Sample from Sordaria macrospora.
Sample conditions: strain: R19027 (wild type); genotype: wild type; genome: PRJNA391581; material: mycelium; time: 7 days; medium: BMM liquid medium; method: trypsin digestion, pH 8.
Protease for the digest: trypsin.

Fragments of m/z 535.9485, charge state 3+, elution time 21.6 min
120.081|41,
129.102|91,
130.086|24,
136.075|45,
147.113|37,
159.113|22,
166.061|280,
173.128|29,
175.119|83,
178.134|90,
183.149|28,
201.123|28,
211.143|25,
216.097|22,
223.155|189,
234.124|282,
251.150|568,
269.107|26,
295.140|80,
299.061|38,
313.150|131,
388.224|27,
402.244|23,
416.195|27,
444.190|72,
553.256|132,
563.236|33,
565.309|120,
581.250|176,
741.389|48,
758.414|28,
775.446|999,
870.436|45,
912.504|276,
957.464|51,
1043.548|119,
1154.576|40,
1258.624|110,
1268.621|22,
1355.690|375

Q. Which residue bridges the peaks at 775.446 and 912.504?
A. The separation is 137.058, consistent with histidine (H) at residue mass 137.059.

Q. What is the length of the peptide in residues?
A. A total of 13 residues.

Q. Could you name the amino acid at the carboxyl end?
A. The residue is arginine (R).

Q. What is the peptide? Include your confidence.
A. LHPSQMHPLYVQR
Probability: 99%
Not ruled out: none

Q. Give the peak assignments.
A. 775.45 y6, 251.15 b2, 1355.69 y11, 912.50 y7, 223.16 a2, 581.25 PSQMH internal, 313.15 PSQ internal, 565.31 y4, 1043.55 y8, 1258.62 y10, 175.12 y1, 295.14 PSQ-H2O internal, 444.19 PSQM internal, 136.08 immonium Y, 1154.58 y9-NH3, 758.41 y6-NH3, 183.15 PL-CO internal, 388.22 y6^2+, 416.20 b7^2+, 269.11 MH internal, 211.14 PL internal, 402.24 y3, 216.10 SQ internal

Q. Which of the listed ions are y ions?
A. y1, y3, y4, y6, y7, y8, y10 and y11.

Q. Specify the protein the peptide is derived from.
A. WW domain-containing protein (SMACR_12886, A0A8S8ZYV8), residues 2022 to 2034.

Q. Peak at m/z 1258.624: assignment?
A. The signal at m/z 1258.624 is annotated y10: the last 10 residues (SQMHPLYVQR), charge 1+.

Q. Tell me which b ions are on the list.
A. b2 and b7.